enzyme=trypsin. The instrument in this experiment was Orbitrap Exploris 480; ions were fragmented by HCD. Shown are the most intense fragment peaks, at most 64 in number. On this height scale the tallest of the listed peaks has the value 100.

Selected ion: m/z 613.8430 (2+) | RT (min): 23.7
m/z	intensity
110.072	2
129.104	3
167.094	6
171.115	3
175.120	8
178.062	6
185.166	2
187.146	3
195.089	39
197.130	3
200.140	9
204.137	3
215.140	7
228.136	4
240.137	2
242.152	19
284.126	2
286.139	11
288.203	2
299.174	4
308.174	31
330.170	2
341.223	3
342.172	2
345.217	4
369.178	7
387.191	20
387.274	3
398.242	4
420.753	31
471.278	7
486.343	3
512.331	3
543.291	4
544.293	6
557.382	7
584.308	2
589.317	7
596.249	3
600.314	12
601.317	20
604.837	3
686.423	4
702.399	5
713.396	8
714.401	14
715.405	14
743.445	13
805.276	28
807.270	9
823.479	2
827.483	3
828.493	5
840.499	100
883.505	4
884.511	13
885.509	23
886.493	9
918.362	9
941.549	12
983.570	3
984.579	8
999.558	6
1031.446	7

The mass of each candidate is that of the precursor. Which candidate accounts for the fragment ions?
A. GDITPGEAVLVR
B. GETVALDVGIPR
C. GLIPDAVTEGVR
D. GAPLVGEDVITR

The peptide is GDITPGEAVLVR (A).

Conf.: 0.99
Marked peaks:
175.12  y1
284.13  internal PGE
286.14  b3
330.17  internal DIT
369.18  b4-18
387.19  b4
387.27  y3
420.75  y8(2+)
471.28  y9(2+)
486.34  y4
557.38  y5
604.84  prec-18(2+)
686.42  y6
743.45  y7
823.48  y8-17
840.50  y8
941.55  y9
Likely interfering peptide: GAIVGIIGPNGAGK/2 at m/z 612.36, with y2 204.14, b3 242.15, b4 341.22, b5 398.24, y6 543.29, y7 600.31, y8 713.40, y10 883.51